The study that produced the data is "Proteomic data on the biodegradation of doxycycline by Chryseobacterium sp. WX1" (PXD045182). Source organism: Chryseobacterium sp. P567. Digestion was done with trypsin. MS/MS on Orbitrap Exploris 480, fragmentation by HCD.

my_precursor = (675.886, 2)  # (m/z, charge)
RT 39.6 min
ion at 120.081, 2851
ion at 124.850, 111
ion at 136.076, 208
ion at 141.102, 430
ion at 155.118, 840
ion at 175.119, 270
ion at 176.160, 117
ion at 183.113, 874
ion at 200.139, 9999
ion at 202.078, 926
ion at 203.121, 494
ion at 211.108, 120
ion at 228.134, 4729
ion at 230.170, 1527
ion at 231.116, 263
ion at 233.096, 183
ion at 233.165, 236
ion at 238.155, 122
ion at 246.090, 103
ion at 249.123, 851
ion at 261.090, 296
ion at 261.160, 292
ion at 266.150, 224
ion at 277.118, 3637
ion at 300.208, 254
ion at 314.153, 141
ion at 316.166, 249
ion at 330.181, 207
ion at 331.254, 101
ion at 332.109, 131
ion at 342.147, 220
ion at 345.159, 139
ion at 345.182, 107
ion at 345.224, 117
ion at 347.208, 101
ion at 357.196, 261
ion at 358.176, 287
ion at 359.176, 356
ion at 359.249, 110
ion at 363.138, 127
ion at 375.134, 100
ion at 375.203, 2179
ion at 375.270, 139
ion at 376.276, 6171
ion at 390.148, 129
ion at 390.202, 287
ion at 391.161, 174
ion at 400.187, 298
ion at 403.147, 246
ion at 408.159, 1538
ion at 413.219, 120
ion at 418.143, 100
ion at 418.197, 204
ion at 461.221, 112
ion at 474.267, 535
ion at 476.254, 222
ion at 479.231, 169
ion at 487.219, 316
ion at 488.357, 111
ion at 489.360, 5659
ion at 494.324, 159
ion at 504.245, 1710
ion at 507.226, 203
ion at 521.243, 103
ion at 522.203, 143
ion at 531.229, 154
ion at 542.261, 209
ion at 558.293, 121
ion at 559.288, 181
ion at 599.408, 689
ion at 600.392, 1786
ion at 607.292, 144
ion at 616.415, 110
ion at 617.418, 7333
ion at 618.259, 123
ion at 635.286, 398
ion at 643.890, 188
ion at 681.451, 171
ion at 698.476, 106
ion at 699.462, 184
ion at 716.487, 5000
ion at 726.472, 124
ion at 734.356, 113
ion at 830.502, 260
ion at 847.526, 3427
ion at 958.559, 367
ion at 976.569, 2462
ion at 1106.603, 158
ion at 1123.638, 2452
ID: NIFEMVQLK(tmt)
Reliability: 99%
Close rivals: n/a
Elemental formula: C59[13C]4H104N13[15N]O16S | Theoretical neutral mass: 1349.7580 Da | Bond coverage: 7 of 8 | Protein match: Acetyl-coenzyme A carboxylase carboxyl transferase subunit alpha (accA, A0A411DHZ3) | Protein positions: 181-189 | Neutral mass: 1349.757 Da | Residues the ladder does not order: N1-I2
Interpreted peaks: 120.081 is Imm-F | 200.139 is a2 | 203.121 is internal MV-CO | 211.108 is b2-NH3 | 228.134 is b2 | 230.170 is cleaved tag | 231.116 is internal MV | 233.096 is internal EM-CO | 233.165 is internal IF-CO | 249.123 is internal FE-CO | 261.090 is internal EM | 261.160 is internal IF | 277.118 is internal FE | 347.208 is a3 | 357.196 is b3-H2O | 358.176 is b3-NH3 | 359.176 is internal MVQ | 359.249 is y1-NH3 | 375.203 is b3 | 376.276 is y1 | 390.148 is internal FEM-H2O | 390.202 is internal IFE | 408.159 is internal FEM | 476.254 is a4 | 487.219 is b4-NH3 | 489.360 is y2 | 504.245 is b4 | 507.226 is internal FEMV | 521.243 is internal IFEM | 599.408 is y3-H2O | 600.392 is y3-NH3 | 607.292 is a5 | 617.418 is y3 | 618.259 is b5-NH3 | 635.286 is b5 | 698.476 is y4-H2O | 699.462 is y4-NH3 | 716.487 is y4 | 734.356 is b6 | 830.502 is y5-NH3 | 847.526 is y5 | 958.559 is y6-H2O | 976.569 is y6 | 1106.603 is y7-NH3 | 1123.638 is y7